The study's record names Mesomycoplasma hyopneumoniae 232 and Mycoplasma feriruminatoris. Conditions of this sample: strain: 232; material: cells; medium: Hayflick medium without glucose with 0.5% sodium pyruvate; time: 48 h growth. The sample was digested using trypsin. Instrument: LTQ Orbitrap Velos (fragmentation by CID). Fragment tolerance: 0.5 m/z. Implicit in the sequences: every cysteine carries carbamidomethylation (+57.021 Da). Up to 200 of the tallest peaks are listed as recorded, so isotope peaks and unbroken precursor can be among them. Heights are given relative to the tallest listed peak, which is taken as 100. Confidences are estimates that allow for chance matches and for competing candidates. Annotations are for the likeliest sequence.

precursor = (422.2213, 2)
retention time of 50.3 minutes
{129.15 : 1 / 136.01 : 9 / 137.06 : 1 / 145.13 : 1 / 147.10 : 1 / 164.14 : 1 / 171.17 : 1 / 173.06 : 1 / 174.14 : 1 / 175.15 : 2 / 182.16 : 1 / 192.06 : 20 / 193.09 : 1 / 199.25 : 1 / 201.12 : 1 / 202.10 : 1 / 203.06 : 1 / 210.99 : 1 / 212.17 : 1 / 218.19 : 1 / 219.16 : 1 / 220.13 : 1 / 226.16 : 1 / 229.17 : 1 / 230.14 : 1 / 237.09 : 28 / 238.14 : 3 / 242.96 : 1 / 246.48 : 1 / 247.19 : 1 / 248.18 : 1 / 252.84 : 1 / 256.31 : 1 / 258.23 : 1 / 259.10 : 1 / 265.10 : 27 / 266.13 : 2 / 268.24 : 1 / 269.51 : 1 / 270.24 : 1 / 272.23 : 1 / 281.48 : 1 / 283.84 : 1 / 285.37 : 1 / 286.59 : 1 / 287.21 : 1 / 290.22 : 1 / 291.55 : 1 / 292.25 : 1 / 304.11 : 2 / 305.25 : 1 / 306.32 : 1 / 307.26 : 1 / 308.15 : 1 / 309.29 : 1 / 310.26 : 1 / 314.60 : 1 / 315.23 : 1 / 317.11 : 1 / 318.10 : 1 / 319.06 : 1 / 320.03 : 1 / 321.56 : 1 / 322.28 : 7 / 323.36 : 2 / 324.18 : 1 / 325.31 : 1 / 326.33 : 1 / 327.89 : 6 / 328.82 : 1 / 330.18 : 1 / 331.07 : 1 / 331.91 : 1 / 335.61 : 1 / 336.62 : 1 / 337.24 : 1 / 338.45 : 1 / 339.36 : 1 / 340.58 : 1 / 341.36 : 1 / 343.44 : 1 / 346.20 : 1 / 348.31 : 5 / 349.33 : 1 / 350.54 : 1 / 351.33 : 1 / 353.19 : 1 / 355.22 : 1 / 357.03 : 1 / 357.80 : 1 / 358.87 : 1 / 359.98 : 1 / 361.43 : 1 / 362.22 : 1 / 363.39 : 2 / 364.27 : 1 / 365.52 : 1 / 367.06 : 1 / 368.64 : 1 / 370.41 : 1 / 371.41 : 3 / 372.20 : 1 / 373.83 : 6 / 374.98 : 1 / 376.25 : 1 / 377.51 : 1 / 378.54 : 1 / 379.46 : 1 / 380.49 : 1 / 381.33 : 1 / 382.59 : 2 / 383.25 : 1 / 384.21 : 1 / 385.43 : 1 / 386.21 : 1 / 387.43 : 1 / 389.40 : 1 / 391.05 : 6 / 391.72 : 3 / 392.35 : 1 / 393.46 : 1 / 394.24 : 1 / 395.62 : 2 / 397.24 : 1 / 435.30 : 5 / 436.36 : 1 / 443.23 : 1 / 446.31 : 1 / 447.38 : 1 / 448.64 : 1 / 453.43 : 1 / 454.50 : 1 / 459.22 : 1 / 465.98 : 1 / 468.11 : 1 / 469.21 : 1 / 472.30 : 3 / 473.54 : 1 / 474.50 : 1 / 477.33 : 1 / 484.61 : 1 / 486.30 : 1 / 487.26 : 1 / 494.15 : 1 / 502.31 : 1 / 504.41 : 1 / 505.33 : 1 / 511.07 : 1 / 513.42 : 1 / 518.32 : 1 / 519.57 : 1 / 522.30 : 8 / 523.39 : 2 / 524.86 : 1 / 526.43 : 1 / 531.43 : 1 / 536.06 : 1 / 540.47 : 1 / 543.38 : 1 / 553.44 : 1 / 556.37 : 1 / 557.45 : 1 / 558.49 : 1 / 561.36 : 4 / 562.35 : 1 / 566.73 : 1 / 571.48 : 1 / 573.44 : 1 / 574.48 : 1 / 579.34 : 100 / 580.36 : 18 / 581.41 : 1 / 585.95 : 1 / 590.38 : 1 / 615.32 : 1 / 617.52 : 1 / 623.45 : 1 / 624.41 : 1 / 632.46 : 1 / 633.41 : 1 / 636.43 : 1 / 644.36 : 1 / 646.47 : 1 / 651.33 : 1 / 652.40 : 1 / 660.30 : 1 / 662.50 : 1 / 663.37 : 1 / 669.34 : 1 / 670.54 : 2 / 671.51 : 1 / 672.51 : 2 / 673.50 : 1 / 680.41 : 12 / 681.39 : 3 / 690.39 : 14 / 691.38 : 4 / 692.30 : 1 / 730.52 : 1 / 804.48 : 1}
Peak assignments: y(3) +IFR = 435.30, y(5) +GS = 579.34, y(6) +T = 680.41, b(2) +YT = 265.10, y(5)-H2O = 561.36, b(3)-H2O = 304.11, b(4)-H2O = 391.05, a(2) = 237.09, y(3) 13C = 436.36, y(5)-H2O 13C = 562.35, y(5) 13C = 580.36, y(6) 13C = 681.39
Ranked matches:
1) YTGSIFR	99%
Mods: none
Molecular formula: C39H58N10O11
Bond coverage: 3 of 6
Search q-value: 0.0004
Source protein: Small ribosomal subunit protein uS4 (rpsD, Q5ZZW4)
Location: 4-10
Neutral mass: 842.428 Da
Residues the ladder does not order: G3-S4, I5-R7